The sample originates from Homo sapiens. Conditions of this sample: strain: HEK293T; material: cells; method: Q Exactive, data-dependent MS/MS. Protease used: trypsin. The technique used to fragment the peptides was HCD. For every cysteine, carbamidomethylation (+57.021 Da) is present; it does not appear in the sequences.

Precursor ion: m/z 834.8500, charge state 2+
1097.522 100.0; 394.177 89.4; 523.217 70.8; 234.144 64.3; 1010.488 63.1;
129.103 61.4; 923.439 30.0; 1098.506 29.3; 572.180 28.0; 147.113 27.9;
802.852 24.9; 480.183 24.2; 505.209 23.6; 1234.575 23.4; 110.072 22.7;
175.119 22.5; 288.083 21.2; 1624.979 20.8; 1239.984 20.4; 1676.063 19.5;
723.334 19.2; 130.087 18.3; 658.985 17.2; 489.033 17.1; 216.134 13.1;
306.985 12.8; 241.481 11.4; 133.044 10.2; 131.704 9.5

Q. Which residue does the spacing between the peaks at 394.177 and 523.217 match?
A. The difference is 129.040, which corresponds to glutamate (E), residue mass 129.043.

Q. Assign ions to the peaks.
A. 147.113: y1; 234.144: y2; 394.177: y3; 523.217: y4; 723.334: y6; 923.439: y8; 1010.488: y9; 1097.522: y10; 1234.575: y11; 288.083: b3; 572.180: b5; 129.103: y1-H2O; 130.087: y1-NH3; 216.134: y2-H2O; 505.209: y4-H2O; 802.852: precursor-CH4SO++; 110.072: immonium H; 133.044: immonium C(cam)

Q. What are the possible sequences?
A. DGDM[+15.9949]HSSSLTVECSK (confidence 99%)

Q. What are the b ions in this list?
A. b3 and b5.

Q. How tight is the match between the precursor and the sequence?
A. By calculation the m/z is 834.8456, which means an error of +5.2 ppm.